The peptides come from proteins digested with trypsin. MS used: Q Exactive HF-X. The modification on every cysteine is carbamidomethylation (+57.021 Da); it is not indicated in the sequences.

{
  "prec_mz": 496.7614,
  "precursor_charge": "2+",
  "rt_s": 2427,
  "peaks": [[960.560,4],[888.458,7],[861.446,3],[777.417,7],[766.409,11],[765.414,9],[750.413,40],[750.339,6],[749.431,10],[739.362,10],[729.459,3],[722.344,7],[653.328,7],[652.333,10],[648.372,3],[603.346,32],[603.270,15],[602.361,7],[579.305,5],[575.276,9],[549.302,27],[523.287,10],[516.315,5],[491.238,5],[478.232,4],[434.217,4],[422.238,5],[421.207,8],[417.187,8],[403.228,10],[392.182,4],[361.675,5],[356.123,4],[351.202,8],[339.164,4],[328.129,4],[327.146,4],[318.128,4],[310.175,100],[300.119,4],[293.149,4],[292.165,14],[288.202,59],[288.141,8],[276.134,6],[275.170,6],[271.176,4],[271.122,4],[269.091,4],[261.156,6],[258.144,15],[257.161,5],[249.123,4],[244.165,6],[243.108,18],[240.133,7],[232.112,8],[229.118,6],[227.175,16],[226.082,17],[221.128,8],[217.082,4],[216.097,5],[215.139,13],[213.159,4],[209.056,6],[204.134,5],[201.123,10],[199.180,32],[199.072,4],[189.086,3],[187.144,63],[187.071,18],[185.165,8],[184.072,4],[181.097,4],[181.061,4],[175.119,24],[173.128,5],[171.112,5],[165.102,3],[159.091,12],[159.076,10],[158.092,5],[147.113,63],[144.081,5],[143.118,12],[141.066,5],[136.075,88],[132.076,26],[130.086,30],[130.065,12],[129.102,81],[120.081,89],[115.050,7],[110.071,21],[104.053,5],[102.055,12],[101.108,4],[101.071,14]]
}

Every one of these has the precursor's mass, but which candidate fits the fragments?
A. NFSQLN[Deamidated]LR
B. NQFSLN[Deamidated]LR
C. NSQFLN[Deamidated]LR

Select B (NQFSLN[Deamidated]LR). Counting the matched b and y ions gives 4 for A, 7 for B and 4 for C.

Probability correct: 0.99
Assignments: Imm-Q (101.071) | Imm-F (120.081) | y1-NH3 (158.092) | y1 (175.119) | b2-NH3 (226.082) | b2 (243.108) | y2-NH3 (271.176) | y2 (288.202) | y3 (403.228) | y4 (516.315) | y5 (603.346) | y6 (750.413) | y7-NH3 (861.446)